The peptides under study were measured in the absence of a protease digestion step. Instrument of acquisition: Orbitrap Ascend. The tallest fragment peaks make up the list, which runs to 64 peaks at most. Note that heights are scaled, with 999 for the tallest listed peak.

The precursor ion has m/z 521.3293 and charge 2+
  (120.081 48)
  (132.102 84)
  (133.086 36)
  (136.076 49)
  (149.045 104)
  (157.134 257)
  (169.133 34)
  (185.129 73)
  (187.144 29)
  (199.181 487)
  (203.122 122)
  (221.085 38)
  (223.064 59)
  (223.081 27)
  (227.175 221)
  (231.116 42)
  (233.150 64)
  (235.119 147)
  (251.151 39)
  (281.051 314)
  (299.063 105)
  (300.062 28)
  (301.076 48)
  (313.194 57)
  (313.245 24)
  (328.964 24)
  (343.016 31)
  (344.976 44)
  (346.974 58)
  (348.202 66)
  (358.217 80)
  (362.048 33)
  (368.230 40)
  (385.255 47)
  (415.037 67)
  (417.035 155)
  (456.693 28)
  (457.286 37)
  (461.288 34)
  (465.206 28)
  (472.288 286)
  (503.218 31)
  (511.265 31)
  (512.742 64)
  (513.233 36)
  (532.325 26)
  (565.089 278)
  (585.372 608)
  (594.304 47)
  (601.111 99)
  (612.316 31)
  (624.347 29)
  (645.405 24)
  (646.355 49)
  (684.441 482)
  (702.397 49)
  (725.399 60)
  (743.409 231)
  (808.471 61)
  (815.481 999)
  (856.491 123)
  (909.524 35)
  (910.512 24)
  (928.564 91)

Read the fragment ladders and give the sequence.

With a charge of 2+, the precursor at m/z 521.3293 amounts to 1040.644 Da as a neutral molecule.

y ions, from the C-terminus, starting at water plus a proton (19.018):
y1 132.102: +113.084 = L/I
y3 385.255: +253.153 = a mass that would fit P + R
y4 472.288: +87.033 = S
y5 585.372: +113.084 = L/I
y6 684.441: +99.069 = V
y7 815.481: +131.040 = M
y8 928.564: +113.083 = L/I
Step from the last y ion to MH+: 113.09 = L/I

Beginning at a proton (1.007), read the b ions from the N-terminus:
b2 227.175: +226.168 = maybe L/I + L/I
b3 358.217: +131.042 = M
b4 457.286: +99.069 = V

From these steps alone: LLMVLS<253.153>L. L = Leu or Ile.

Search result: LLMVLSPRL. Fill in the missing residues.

- PR: calculated 253.154, observed 253.153
Calculated mass 1040.642 Da; observed 1040.644 Da.

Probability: 0.99
Fragment assignments:
ion	m/z
y1 +L	132.102
y3 +PR	385.255
y4 +S	472.288
y5 +L	585.372
y6 +V	684.441
y7 +M	815.481
y8 +L	928.564
b2 +LL	227.175
b3 +M	358.217
b4 +V	457.286
y3-NH3	368.230
a2	199.181
internal-MV-CO	203.122
internal-MV	231.116
Probable second peptide in the scan: ALLPHLYTL/2 at m/z 520.81, with b2 185.129, y2 233.150, b5 532.325, b6 645.405, y5 646.355, y6 743.409, b7 808.471, y7 856.491, b8 909.524